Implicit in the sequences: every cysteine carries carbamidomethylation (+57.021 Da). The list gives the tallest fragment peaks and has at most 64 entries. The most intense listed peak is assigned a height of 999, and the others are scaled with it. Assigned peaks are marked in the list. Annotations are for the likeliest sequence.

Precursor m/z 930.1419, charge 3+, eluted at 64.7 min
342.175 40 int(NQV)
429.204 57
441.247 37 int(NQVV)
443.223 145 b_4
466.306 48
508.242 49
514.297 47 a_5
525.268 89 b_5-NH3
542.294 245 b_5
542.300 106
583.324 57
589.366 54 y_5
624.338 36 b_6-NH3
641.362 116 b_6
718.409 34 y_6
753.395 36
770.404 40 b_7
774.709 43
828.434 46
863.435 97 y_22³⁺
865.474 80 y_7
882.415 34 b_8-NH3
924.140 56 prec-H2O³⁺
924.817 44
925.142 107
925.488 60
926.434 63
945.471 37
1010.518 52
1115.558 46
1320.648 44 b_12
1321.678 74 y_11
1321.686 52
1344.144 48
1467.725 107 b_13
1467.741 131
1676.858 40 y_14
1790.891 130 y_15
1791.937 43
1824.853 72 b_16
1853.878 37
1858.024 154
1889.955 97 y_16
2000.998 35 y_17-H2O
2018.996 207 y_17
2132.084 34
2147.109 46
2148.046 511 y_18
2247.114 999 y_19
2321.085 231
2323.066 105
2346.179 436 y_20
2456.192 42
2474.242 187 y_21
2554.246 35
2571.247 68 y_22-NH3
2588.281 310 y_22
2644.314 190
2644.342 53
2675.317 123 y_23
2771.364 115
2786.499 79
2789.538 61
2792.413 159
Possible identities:
  LSNQVVEEVNAHFPEMVFETIISR [99%]
Modifications: none
Precursor mass error: +4.9 ppm
Matched intensity: 65%
Cleavages seen: 16 of 23
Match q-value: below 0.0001
Protein match: ParA family protein (D1631_14660, A0A3M7THP7)
Taxon: Chryseobacterium nematophagum
Observed mass: 2787.404 Da

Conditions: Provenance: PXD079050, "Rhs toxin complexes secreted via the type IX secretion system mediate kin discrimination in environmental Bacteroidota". The sample derives from Chryseobacterium nematophagum. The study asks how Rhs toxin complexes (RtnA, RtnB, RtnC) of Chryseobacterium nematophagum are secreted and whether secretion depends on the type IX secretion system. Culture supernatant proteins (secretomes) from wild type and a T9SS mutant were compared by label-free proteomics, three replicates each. Recorded for this sample: material: culture supernatant (secreted proteins); time: overnight culture; extract: TCA precipitation. For digestion, trypsin was used. Mass spectrometer: timsTOF HT.